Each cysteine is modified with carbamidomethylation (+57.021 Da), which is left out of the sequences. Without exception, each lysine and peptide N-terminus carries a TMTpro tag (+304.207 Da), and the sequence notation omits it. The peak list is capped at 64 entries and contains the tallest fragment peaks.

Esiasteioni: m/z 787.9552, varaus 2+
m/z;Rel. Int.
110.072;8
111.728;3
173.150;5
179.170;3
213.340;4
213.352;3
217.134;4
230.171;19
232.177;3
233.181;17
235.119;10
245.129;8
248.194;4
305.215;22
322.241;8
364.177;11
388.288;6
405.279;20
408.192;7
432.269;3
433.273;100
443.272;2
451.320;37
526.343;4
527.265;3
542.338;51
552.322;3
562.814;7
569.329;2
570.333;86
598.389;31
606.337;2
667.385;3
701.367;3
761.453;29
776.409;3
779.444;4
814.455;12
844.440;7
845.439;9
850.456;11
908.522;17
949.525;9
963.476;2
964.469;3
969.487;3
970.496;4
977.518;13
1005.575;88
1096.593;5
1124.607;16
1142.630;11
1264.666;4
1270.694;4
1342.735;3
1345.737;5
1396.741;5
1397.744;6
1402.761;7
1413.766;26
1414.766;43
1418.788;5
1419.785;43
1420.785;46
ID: QHPFYFK
P(correct): 0.99
Mods: only the fixed ones; Chemical formula: C65[13C]14H113N13[15N]4O16; Calculated monoisotopic mass: 1573.8902 Da; Precursor mass error: +3.6 ppm; Share of listed intensity explained: 60%; Bond coverage: 6 of 6; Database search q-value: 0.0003; Protein: N-alpha-acetyltransferase 15, NatA auxiliary subunit (NAA15, Q9BXJ9); Position in protein: 550-556; Protein's organism: Homo sapiens; Precursor neutral mass: 1573.896 Da; Stretches of unproven order: none
Peak annotations: b1 = 433.27, y5 = 1005.58, b2 = 570.33, a2 = 542.34, y1 = 451.32, y2 = 598.39, y3 = 761.45, cleaved tag = 305.22, a1 = 405.28, y4 = 908.52, b5 = 977.52, b4 = 814.46, y6 = 1142.63, internal HP = 235.12, a5 = 949.53, imm H = 110.07, internal PF = 245.13, internal PFY = 408.19, internal PF-CO = 217.13, p-NH3++ = 779.44, b3 = 667.39, b2-H2O = 552.32

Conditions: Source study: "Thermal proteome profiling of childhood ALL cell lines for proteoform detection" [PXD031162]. Sample origin: Homo sapiens. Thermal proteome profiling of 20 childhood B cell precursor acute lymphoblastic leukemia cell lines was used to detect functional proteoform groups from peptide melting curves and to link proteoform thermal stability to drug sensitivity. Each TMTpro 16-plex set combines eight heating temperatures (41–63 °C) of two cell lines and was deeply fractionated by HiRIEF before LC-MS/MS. Conditions of this sample: material: cells; health: childhood B cell precursor acute lymphoblastic leukemia; extract: soluble protein after heat treatment; fraction: 57. The enzyme used for digestion was trypsin. Spectra from Q Exactive HF, fragmentation method HCD.